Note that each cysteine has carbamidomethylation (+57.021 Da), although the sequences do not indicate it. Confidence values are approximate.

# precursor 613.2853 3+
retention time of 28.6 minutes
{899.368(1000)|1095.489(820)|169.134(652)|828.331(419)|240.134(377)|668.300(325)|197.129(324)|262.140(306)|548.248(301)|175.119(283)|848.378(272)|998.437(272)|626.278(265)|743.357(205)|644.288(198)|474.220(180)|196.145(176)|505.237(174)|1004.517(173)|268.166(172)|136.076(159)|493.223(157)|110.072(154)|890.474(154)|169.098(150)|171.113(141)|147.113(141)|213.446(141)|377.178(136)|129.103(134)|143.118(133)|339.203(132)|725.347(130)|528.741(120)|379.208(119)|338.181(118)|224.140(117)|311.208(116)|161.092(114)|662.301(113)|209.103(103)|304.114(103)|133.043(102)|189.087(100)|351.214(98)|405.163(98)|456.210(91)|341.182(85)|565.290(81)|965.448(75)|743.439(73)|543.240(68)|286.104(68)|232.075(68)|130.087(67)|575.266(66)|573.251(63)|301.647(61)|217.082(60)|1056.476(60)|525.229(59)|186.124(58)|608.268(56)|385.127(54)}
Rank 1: TSDTPAAVPVACYQSDR (prob. 0.99)
Elemental formula: C76H120N22O29S | Monoisotopic mass: 1836.8312 Da | Precursor mass error: +1.5 ppm | Residues whose order the peaks leave open: T1-S2, P5-A6, S15-D16
Fragment matches:
{899.368(1000) y7|1095.489(820) y9|169.134(652) internal VP-CO|828.331(419) y6|240.134(377) internal PAA|668.300(325) y5|197.129(324) internal VP|262.140(306) n/a|548.248(301) y9(2+)|175.119(283) y1|848.378(272) n/a|998.437(272) y8|626.278(265) b7-H2O|743.357(205) b8|644.288(198) b7|474.220(180) n/a|196.145(176) n/a|505.237(174) y4|1004.517(173) n/a|268.166(172) internal AVP|136.076(159) immonium Y|493.223(157) n/a|110.072(154) n/a|890.474(154) n/a|169.098(150) internal PA|171.113(141) internal AV|147.113(141) n/a|213.446(141) n/a|377.178(136) y3|129.103(134) n/a|143.118(133) internal AV-CO|339.203(132) internal PAAV|725.347(130) b8-H2O|528.741(120) n/a|379.208(119) n/a|338.181(118) n/a|224.140(117) n/a|311.208(116) n/a|161.092(114) a2|662.301(113) n/a|209.103(103) n/a|304.114(103) b3|133.043(102) immonium C(cam)|189.087(100) b2|351.214(98) n/a|405.163(98) b4|456.210(91) n/a|341.182(85) internal TPAA|565.290(81) n/a|965.448(75) n/a|743.439(73) n/a|543.240(68) n/a|286.104(68) b3-H2O|232.075(68) internal AC|130.087(67) n/a|575.266(66) n/a|573.251(63) b6|301.647(61) n/a|217.082(60) internal DT|1056.476(60) n/a|525.229(59) n/a|186.124(58) n/a|608.268(56) n/a|385.127(54) n/a}

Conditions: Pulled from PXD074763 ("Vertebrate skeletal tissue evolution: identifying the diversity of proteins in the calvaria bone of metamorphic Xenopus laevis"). The sample derives from Xenopus laevis. Protein digestion was performed with trypsin. MS instrument: Q Exactive HF-X | fragmentation: HCD.